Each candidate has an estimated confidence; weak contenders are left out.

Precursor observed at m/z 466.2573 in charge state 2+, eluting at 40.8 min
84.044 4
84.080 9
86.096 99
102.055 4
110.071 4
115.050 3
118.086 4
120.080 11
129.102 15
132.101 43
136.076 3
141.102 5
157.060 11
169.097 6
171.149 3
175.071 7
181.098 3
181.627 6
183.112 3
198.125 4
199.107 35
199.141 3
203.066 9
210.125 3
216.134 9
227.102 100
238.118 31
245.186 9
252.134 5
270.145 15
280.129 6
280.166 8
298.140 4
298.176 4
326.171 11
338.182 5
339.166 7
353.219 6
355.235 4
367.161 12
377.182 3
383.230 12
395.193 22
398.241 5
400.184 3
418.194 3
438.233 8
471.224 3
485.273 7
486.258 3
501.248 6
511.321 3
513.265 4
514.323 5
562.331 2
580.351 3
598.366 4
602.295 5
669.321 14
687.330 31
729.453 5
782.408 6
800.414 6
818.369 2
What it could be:
#1 SDSKPTALL [95%]
Modified residues: none
Theoretical neutral mass: 930.5022 Da
Precursor error: -2.3 ppm
Explained peaks: 84.080: K-NH3 immonium, 86.096: L/I immonium, 132.101: y1, 175.071: a2, 203.066: b2, 245.186: y2, 252.134: int. PTA-H2O, 270.145: int. PTA, 383.230: int. PTAL, 398.241: int. KPTA, 400.184: b4-H2O, 418.194: b4, 514.323: y5, 669.321: b7-H2O, 687.330: b7, 729.453: y7, 782.408: b8-H2O, 800.414: b8

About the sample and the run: Sample species: Arabidopsis thaliana. Experimental condition: genotype: DCS2 overexpression (YFP tag); treatment: immunoprecipitation bait DCS2 (YFP tag). Protease for the digest: trypsin. The spectra come from Orbitrap Fusion, and fragmentation was by HCD.